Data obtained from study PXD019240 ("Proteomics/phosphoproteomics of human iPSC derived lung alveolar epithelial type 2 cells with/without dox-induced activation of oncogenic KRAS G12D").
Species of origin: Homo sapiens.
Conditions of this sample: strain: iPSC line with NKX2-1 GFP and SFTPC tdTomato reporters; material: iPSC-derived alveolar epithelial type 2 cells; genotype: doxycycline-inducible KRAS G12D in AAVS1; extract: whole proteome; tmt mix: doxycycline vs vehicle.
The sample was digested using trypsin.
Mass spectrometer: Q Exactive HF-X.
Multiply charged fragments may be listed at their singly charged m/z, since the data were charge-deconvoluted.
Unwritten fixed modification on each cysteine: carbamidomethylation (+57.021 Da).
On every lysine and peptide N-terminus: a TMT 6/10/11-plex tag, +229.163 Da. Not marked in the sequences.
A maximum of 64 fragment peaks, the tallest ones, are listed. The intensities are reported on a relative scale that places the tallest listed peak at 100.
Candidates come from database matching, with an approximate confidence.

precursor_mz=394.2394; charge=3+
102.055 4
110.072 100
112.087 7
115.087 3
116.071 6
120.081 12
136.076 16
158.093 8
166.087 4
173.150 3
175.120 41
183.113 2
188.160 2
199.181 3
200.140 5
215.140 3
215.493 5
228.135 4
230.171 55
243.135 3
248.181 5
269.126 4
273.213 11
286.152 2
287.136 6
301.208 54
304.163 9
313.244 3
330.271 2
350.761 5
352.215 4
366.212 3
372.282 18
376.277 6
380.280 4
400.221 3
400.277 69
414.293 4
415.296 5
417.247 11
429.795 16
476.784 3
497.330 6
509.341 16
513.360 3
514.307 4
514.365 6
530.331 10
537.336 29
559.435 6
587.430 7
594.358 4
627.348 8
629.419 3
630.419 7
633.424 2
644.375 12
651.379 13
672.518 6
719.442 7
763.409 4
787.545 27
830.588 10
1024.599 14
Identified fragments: imm(H) 110.07 | b2 400.28 | cleaved tag 230.17 | b1 301.21 | y1 175.12 | b3 537.34 | a2 372.28 | a3 509.34 | b4 651.38 | y5 644.38 | y3 417.25 | a1 273.21 | y4 530.33 | y2 304.16 | y5-NH3 627.35 | y1-NH3 158.09 | imm(R-NH3) 112.09 | y2-NH3 287.14 | NL-CO internal 200.14 | NL internal 228.14 | imm(E) 102.06 | y3-NH3 400.22 | LE-CO internal 215.14 | LE internal 243.14 | y2-H2O 286.15
Potential peptides:
  AVHNLLER	0.99
Elemental formula: C49[13C]4H90N15[15N]O14; Explained intensity: 68%; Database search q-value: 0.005; Protein: Mediator of RNA polymerase II transcription subunit 13 (MED13, Q9UHV7); Position in protein: 122-129; Organism: Homo sapiens; Observed mass: 1179.696 Da; Residues whose order the peaks leave open: none